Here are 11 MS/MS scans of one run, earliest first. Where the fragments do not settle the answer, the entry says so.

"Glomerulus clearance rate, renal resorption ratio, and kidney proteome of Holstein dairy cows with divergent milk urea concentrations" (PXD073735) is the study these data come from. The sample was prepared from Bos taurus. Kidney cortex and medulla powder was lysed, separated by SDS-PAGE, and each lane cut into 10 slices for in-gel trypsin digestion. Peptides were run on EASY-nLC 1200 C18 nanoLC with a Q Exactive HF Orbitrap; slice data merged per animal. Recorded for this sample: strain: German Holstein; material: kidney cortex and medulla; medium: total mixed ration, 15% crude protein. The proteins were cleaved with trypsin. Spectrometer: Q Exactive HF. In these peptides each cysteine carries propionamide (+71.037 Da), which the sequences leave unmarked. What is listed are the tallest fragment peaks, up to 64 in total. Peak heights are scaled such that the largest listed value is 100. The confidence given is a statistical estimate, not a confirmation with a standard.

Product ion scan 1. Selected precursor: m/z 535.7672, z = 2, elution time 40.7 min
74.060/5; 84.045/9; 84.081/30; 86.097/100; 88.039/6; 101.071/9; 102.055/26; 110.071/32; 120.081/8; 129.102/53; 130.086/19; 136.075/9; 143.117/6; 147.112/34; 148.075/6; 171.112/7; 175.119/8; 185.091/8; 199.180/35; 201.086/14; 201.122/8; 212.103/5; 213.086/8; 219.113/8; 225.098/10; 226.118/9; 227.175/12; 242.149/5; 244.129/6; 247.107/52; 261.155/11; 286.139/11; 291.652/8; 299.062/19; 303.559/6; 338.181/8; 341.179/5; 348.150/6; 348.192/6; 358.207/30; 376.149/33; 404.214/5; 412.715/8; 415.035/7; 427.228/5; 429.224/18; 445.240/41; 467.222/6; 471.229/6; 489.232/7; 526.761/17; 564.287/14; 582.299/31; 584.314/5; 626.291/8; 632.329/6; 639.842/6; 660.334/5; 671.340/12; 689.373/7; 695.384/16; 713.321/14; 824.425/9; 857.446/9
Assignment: [Formyl]-FAELHSPNK
Probability: 85%
Other contenders: -
Calculated monoisotopic mass: 1069.5193 Da | Bonds covered: 7 of 8 | Species: Bos taurus
Labelled peaks: 147.112 [y1] | 261.155 [y2] | 358.207 [y3] | 445.240 [y4] | 582.299 [y5] | 291.652 [y5(2+)] | 695.384 [y6] | 348.192 [y6(2+)] | 824.425 [y7] | 412.715 [y7(2+)] | 247.107 [b2] | 376.149 [b3] | 489.232 [b4] | 626.291 [b5] | 713.321 [b6] | 129.102 [y1-18] | 130.086 [y1-17] | 244.129 [y2-17] | 341.179 [y3-17] | 427.228 [y4-18] | 564.287 [y5-18] | 148.075 [a1] | 219.113 [a2] | 348.150 [a3] | 526.761 [precursor-18(2+)] | 185.091 [int. SP] | 201.086 [int. AE] | 212.103 [int. PN] | 225.098 [int. HS] | 338.181 [int. LHS] | 467.222 [int. ELHS] | 84.045 [immonium E-18] | 84.081 [immonium K-17] | 86.097 [immonium L/I] | 102.055 [immonium E] | 110.071 [immonium H] | 120.081 [immonium F]

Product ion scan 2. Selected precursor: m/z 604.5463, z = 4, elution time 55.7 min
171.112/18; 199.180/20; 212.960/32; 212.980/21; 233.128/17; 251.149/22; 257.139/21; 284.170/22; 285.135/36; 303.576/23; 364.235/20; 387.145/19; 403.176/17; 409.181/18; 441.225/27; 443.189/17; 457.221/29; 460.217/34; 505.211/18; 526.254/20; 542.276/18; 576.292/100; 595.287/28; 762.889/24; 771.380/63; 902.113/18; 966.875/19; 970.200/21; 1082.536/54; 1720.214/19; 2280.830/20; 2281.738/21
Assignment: GGPGSAVSPYPTFNPSSDVEALHK picked at isotope +1
Probability: 60%
Other contenders: -
Labelled peaks: 284.170 [y2] | 1082.536 [y10] | 771.380 [y14(2+)] | 526.254 [b7] | 441.225 [y8-17(2+)] | 409.181 [b6-18] | 595.287 [b8-18] | 460.217 [int. PTFN]

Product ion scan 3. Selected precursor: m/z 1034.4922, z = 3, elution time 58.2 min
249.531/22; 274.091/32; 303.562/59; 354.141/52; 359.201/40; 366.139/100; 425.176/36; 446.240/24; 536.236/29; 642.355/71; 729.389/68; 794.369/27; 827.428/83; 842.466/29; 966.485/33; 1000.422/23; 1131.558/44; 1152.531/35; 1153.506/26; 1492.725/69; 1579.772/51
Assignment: SYTTTGQDGLQ[Deamidated]PTAVSPTYSSDISPVSPSR picked at isotope +1
Probability: 45%
Other contenders: SYTTTGQ[Deamidated]DGLQPTAVSPTYSSDISPVSPSR picked at isotope +1 (prob. 35%); SYTTTGQDGLQPTAVSPTYSSDISPVSPSR picked at isotope +2 (prob. 10%)
The extra dalton could be deamidation or an isotope peak.
Species: Bos taurus
Labelled peaks, taking the likeliest candidate: 359.201 [y3] | 446.240 [y4] | 642.355 [y6] | 729.389 [y7] | 842.466 [y8] | 1131.558 [y11] | 1492.725 [y14] | 1579.772 [y15] | 1153.506 [b11] | 536.236 [b5-18]

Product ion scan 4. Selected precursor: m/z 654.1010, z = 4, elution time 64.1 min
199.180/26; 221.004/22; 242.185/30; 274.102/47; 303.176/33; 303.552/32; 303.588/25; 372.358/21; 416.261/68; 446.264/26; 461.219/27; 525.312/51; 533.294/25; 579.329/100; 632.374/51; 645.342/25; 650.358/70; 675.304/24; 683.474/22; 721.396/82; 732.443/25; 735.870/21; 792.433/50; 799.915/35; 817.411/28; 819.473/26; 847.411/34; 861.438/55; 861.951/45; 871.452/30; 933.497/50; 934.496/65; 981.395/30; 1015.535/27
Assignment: LKPEYDAVVVGAGHN[Deamidated]GLVAAAYLQR picked at isotope +1
Probability: 90%
Other contenders: -
Calculated monoisotopic mass: 2611.3758 Da | Bonds covered: 10 of 24 | Species: Bos taurus
Labelled peaks: 303.176 [y2] | 416.261 [y3] | 579.329 [y4] | 650.358 [y5] | 721.396 [y6] | 792.433 [y7] | 446.264 [y8(2+)] | 533.294 [y16(3+)] | 242.185 [b2] | 817.411 [b7] | 1015.535 [b9] | 861.438 [b17(2+)]

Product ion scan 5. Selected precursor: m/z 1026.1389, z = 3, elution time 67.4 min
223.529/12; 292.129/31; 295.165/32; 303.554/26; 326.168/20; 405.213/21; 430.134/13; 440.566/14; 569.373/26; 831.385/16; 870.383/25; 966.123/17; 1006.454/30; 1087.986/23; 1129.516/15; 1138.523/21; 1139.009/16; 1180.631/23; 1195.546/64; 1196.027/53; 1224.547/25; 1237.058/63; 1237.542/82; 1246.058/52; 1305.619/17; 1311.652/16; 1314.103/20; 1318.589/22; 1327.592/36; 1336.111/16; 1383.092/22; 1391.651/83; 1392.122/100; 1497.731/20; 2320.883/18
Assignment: TVVIRPQEQEMADDFDHYTNTYQIY
Probability: 90%
Other contenders: -
Calculated monoisotopic mass: 3075.3920 Da | Bonds covered: 11 of 24
Labelled peaks: 295.165 [y2] | 569.373 [b5] | 1180.631 [b10] | 1311.652 [b11] | 1497.731 [b13] | 1006.454 [b17(2+)] | 1087.986 [b18(2+)] | 1138.523 [b19(2+)] | 1195.546 [b20(2+)] | 1246.058 [b21(2+)] | 1327.592 [b22(2+)] | 1391.651 [b23(2+)] | 405.213 [y3-18] | 1129.516 [b19-18(2+)] | 1237.058 [b21-18(2+)] | 1237.542 [b21-17(2+)] | 1318.589 [b22-18(2+)] | 1383.092 [b23-17(2+)] | 292.129 [int. YQ]

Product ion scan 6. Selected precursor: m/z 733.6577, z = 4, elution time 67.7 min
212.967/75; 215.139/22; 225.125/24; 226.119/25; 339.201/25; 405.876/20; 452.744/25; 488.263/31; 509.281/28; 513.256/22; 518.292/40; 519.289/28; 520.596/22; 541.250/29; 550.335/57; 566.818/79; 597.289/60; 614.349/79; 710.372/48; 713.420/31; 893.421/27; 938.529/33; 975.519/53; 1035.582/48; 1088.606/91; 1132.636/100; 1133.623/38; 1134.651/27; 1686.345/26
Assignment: KGGPPLPQEAIPLQEELPPPQVPIEQK picked at isotope +2
Probability: 90%
Other contenders: -
Calculated monoisotopic mass: 2928.5961 Da | Bonds covered: 9 of 26 | Species: Bos taurus
Labelled peaks: 614.349 [y5] | 713.420 [y6] | 938.529 [y8] | 1035.582 [y9] | 518.292 [y9(2+)] | 1132.636 [y10] | 566.818 [y10(2+)] | 550.335 [b6] | 452.744 [b9(2+)] | 975.519 [b10] | 488.263 [b10(2+)] | 1088.606 [b11] | 509.281 [y9-18(2+)] | 226.119 [b3-17] | 339.201 [int. LPQ] | 519.289 [int. PPPQV] | 597.289 [int. PLQEE] | 710.372 [int. PLQEEL]

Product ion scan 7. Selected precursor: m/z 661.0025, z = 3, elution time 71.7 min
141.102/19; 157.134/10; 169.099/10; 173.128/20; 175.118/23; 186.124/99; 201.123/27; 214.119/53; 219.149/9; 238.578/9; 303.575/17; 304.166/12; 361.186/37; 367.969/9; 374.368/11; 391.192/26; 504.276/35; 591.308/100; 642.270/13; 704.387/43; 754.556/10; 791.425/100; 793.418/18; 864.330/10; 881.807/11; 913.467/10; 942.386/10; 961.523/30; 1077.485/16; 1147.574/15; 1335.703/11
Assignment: NVFVN[Deamidated]GTTGEGLSLSISER
Probability: 85%
Other contenders: -
Calculated monoisotopic mass: 1979.9800 Da | Bonds covered: 12 of 18 | Species: Bos taurus
Labelled peaks: 175.118 [y1] | 304.166 [y2] | 391.192 [y3] | 504.276 [y4] | 591.308 [y5] | 704.387 [y6] | 791.425 [y7] | 961.523 [y9] | 1147.574 [y11] | 214.119 [b2] | 361.186 [b3] | 1077.485 [b11] | 186.124 [a2] | 173.128 [int. LS-28] | 201.123 [int. LS]

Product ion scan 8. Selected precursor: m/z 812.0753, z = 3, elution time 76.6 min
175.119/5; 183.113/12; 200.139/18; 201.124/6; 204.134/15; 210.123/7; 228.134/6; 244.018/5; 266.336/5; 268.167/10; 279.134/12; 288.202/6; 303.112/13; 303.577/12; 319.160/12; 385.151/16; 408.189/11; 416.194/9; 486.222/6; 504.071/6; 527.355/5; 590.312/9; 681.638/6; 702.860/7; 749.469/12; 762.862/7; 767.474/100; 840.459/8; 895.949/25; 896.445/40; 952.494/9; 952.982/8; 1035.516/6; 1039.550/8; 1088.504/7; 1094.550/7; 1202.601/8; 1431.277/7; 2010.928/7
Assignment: QVCQLPGLFCYAQHIASIDGK picked at isotope +1
Probability: 90%
Other contenders: -
Calculated monoisotopic mass: 2432.1981 Da | Bonds covered: 9 of 20 | Species: Bos taurus
Labelled peaks: 204.134 [y2] | 319.160 [y3] | 590.312 [y6] | 840.459 [y8] | 1039.550 [y10] | 1202.601 [y11] | 895.949 [y16(2+)] | 952.494 [y17(2+)] | 228.134 [b2] | 1094.550 [y19-18(2+)] | 210.123 [b2-18] | 385.151 [b3-17] | 200.139 [a2] | 268.167 [int. LPG] | 416.194 [int. CQL] | 896.445 [y16(2+) isotope]

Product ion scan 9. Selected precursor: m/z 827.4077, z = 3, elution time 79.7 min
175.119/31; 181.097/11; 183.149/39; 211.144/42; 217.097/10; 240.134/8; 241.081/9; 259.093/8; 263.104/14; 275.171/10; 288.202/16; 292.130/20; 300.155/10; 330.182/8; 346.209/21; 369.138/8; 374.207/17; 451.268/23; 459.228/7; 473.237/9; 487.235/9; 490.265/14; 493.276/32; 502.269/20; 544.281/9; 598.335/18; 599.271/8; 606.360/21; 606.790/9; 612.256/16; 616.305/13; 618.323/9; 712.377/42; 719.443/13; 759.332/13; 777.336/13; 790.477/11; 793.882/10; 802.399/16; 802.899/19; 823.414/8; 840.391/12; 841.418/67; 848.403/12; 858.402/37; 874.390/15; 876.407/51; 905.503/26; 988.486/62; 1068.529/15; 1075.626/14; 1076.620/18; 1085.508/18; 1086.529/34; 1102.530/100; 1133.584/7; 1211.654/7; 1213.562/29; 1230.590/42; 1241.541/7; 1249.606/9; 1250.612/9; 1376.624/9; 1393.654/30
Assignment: EEQKDFVPLYQNFENFYIR picked at isotope +1
Probability: 99%
Other contenders: -
Calculated monoisotopic mass: 2478.1856 Da | Bonds covered: 14 of 18 | Species: Bos taurus
Labelled peaks: 175.119 [y1] | 288.202 [y2] | 451.268 [y3] | 598.335 [y4] | 712.377 [y5] | 841.418 [y6] | 988.486 [y7] | 1102.530 [y8] | 1230.590 [y9] | 1393.654 [y10] | 802.399 [y12(2+)] | 259.093 [b2] | 777.336 [b6] | 876.407 [b7] | 487.235 [b8(2+)] | 1249.606 [b10] | 823.414 [y6-18] | 1085.508 [y8-17] | 1213.562 [y9-17] | 606.790 [y9-18(2+)] | 1376.624 [y10-17] | 793.882 [y12-17(2+)] | 241.081 [b2-18] | 369.138 [b3-18] | 612.256 [b5-18] | 759.332 [b6-18] | 858.402 [b7-18] | 1068.529 [b9-18] | 616.305 [b10-18(2+)] | 183.149 [int. PL-28] | 211.144 [int. PL] | 263.104 [int. DF] | 292.130 [int. YQ] | 374.207 [int. PLY] | 490.265 [int. KDFV] | 502.269 [int. PLYQ] | 802.899 [y12(2+) isotope] | 1250.612 [b10 isotope]

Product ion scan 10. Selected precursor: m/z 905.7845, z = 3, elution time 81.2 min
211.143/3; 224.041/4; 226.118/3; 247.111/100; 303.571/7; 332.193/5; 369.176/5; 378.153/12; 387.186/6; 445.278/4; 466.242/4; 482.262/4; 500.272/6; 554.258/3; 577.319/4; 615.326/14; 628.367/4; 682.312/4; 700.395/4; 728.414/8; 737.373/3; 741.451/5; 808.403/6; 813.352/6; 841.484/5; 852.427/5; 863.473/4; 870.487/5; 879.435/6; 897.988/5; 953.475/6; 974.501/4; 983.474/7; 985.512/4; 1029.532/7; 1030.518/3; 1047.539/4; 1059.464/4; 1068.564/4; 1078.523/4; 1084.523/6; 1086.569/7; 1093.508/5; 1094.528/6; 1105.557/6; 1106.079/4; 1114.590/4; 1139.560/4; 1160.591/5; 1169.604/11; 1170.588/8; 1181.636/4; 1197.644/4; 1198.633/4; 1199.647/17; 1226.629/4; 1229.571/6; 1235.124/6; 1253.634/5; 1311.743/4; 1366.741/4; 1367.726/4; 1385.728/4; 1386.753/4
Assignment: LGSELKLEDTLWTGLTDTHVQMPM
Probability: 99%
Other contenders: -
Calculated monoisotopic mass: 2714.3295 Da | Bonds covered: 14 of 23 | Species: Bos taurus
Labelled peaks: 247.111 [y2] | 378.153 [y3] | 1059.464 [y9] | 1229.571 [y11] | 387.186 [b4] | 500.272 [b5] | 628.367 [b6] | 741.451 [b7] | 870.487 [b8] | 985.512 [b9] | 1086.569 [b10] | 1199.647 [b11] | 1385.728 [b12] | 1105.557 [b20(2+)] | 1169.604 [b21(2+)] | 1235.124 [b22(2+)] | 369.176 [b4-18] | 482.262 [b5-18] | 1068.564 [b10-18] | 1181.636 [b11-18] | 1367.726 [b12-18] | 1047.539 [b19-17(2+)] | 1160.591 [b21-18(2+)] | 1226.629 [b22-17(2+)] | 466.242 [int. THVQ]

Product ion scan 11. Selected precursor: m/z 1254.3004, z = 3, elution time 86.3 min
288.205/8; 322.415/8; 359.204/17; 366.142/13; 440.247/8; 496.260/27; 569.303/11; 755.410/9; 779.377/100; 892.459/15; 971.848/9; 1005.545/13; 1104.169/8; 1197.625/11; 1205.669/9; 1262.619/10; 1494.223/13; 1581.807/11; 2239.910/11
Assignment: AGTPLFSVYDDLSPVVTTWQNFDSLLIPADHPSR picked at isotope +2
Probability: 50%
Other contenders: AGTPLFSVYDDLSPVVTTWQ[Deamidated]NFDSLLIPADHPSR picked at isotope +1 (prob. 5%)
The extra dalton could be deamidation or an isotope peak.
Labelled peaks, taking the likeliest candidate: 359.204 [y3] | 496.260 [y4] | 779.377 [y7] | 892.459 [y8] | 1005.545 [y9] | 1205.669 [y11] | 1581.807 [y14] | 440.247 [b5] | 569.303 [b6-18] | 755.410 [b8-18]